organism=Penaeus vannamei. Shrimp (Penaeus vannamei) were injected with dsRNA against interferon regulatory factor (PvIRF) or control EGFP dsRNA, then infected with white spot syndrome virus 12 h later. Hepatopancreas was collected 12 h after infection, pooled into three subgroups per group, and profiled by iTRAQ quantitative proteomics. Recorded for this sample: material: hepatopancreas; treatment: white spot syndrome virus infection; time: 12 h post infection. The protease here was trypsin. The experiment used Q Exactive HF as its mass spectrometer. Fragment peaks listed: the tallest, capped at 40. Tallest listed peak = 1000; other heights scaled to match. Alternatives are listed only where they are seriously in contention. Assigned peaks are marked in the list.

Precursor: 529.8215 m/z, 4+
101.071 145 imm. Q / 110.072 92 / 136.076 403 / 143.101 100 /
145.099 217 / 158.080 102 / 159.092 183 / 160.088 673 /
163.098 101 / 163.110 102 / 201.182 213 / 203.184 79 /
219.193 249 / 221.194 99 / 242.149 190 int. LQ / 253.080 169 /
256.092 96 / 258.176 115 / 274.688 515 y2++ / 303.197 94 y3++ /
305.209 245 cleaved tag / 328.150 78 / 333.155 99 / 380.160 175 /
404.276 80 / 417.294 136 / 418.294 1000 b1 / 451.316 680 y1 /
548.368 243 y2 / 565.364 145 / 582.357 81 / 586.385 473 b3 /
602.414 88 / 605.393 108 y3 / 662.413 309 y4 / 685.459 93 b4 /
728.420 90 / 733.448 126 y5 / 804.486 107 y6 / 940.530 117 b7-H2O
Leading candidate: [iTRAQ8plex]-LPAVGESILQAAGGPK[iTRAQ8plex]
Assignment confidence: very strong
PTMs: an iTRAQ 8-plex tag on the N-terminus and an iTRAQ 8-plex tag on K16; Elemental formula: C81[13C]14H162N24[15N]2O27; Explained intensity: 53%; Backbone bonds with an ion: 9 of 15; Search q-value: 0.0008; Protein match: Mitochondrial import receptor subunit TOM20-like (C7M84_001770, A0A3R7MED8)